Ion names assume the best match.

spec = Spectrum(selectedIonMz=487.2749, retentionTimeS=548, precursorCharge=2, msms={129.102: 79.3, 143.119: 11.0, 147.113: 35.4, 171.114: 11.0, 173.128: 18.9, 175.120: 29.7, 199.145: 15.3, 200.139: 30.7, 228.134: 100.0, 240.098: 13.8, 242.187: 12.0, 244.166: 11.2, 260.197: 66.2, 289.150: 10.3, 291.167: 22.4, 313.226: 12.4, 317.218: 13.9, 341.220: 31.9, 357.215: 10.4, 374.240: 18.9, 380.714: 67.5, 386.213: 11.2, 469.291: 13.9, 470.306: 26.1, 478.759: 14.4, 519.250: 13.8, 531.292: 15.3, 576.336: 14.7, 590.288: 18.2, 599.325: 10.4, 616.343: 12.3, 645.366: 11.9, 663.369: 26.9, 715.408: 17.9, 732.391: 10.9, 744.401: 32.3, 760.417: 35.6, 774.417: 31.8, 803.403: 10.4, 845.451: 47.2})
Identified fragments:
mz,ion
175.120,y1 +R
590.288,y5
774.417,y7 +AL
845.451,y8 +A
200.139,b2 +KA
478.759,p-NH3²⁺
What it could be:
1. KAALKDGDR | 0.85
Chemical formula: C40H72N14O14
Intensity explained: 17%
Bonds covered: 4 of 8
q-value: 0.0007
Source protein: Uncharacterized protein (JQX14_18905, A0A9Q2P407)
Position in protein: 57-65
Taxon: Pseudosulfitobacter pseudonitzschiae
Measured neutral mass: 972.535 Da
Order taken from the database: A3-L4, K5-D8

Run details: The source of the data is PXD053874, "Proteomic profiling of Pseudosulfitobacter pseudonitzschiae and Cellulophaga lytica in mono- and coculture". Species in the dataset: Cellulophaga lytica and Pseudosulfitobacter pseudonitzschiae. Conditions of this sample: material: cells from agar colonies; medium: RMAR agar (1.2% agar). Enzyme: trypsin. Which instrument and fragmentation? Orbitrap Exploris 480 and HCD.